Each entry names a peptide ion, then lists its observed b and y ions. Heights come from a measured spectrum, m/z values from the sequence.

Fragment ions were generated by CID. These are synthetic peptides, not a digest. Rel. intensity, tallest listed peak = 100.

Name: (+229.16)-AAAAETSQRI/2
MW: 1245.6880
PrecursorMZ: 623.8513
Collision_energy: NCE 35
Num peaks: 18
288.203 2 y2+
301.207 25 b1+
372.244 29 b2+
416.262 7 y3+
443.282 34 b3+
473.751 1 y9++
503.294 7 y4+
514.319 34 b4+
558.304 88 b9++
604.341 68 y5+
643.361 100 b5+
733.384 14 y6+
744.409 31 b6+
804.421 24 y7+
831.441 13 b7+
875.458 28 y8+
946.495 42 y9+
959.500 13 b8+

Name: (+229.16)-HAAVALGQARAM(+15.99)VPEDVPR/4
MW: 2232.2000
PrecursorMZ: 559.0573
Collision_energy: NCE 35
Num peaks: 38
219.637 1 b2++
255.155 4 b3++
304.690 24 b4++
340.208 51 b5++
356.685 19 y6++
367.229 2 b1+
371.240 4 y3+
396.750 17 b6++
406.219 1 y7++
425.261 14 b7++
438.266 2 b2+
462.238 1 y12+++
474.933 14 b12+++
481.245 2 y13+++
486.267 3 y4+
489.290 5 b8++
507.956 4 b13+++
509.303 12 b3+
518.940 10 y14+++
524.809 5 b9++
542.619 3 y15+++
575.642 3 y16+++
593.306 5 y10++
602.859 2 b10++
608.372 7 b4+
615.310 2 y5+
628.824 10 y11++
638.378 2 b11++
679.409 17 b5+
692.854 20 y12++
711.896 6 b12++
712.362 25 y6+
721.364 100 y13++
761.430 22 b13++
777.906 25 y14++
792.493 1 b6+
813.425 16 y15++
862.959 3 y16++

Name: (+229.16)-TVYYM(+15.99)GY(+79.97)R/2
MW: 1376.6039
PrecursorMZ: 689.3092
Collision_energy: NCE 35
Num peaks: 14
331.218 49 b1+
418.149 2 y2+
430.286 76 b2+
475.170 26 y3+
524.204 2 y7++
593.350 78 b3+
622.206 22 y4+
756.413 77 b4+
785.269 48 y5+
903.448 58 b5+
948.332 100 y6+
960.470 19 b6+
1047.401 61 y7+
1203.500 33 b7+